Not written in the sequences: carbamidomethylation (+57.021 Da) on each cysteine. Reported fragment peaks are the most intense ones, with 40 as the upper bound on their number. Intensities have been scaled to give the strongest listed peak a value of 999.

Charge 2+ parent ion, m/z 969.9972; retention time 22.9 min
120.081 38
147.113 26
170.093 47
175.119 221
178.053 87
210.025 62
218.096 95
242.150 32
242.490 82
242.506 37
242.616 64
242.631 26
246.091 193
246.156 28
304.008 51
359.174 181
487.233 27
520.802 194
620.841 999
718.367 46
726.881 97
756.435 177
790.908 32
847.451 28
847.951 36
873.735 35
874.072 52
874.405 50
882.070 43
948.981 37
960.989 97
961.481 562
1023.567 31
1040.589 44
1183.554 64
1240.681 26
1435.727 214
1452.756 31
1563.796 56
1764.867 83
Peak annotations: 175.12: y1 | 218.10: a2 | 242.15: IQ internal | 246.09: b2 | 246.16: y2 | 359.17: b3 | 487.23: b4 | 520.80: y10^2 | 620.84: y12^2 | 718.37: y14-NH3^2 | 726.88: y14^2 | 756.44: y8 | 790.91: y15^2 | 847.45: y16^2 | 847.95: y16^2 iso1 | 960.99: precursor-H2O^2 | 961.48: precursor-NH3^2 | 1023.57: y10-NH3 | 1040.59: y10 | 1183.55: b10 | 1240.68: y12 | 1435.73: y14-NH3 | 1452.76: y14 | 1563.80: y15-NH3 | 1764.87: b17
Rank 1: NMIQPDAEQRPSAAALAR
Conf.: strong, 90%
Could also be: nothing close
PTMs: none; Elemental formula: C80H135N27O27S; Monoisotopic mass: 1937.9741 Da; Cleavages seen: 8 of 17; Protein: Wee1-like protein kinase 2 (WEE2, P0C1S8); Protein positions: 465-482; Precursor neutral mass: 1937.980 Da

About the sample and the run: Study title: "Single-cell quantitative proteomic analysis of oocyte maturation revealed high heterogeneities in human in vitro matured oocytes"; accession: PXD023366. Organism: Homo sapiens. Conditions of this sample: material: oocyte (single cell); time: metaphase II; treatment: in vitro maturation. Protein cleavage by trypsin. Instrument: Q Exactive HF, HCD.